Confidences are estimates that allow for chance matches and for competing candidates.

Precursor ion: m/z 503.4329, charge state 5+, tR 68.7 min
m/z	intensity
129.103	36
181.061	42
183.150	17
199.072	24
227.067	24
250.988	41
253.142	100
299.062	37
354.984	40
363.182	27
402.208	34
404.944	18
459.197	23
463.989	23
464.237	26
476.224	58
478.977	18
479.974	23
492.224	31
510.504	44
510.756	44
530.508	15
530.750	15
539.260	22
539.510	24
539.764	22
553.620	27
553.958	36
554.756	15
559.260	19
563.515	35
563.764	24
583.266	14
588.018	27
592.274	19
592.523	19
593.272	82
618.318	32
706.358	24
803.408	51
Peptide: EDNDGEGHARPQSGMKPLTEGMR via the M+1 peak
Confidence: 0.90
Modified residues: none
Formula: C100H162N34O38S2
Calculated mass: 2511.1231 Da
Bonds covered: 7 of 22
Measured neutral mass: 2512.128 Da (M+1 peak)
Matched peaks:
593.27: y5
803.41: y7
553.96: y15^3 isotope
402.21: y7^2
618.32: y17^3
492.22: y4
363.18: y3
553.62: y15^3
227.07: b2-H2O
706.36: y6

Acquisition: The sample was taken from Homo sapiens. Enzyme used for proteolysis: trypsin. The fragmentation method was HCD.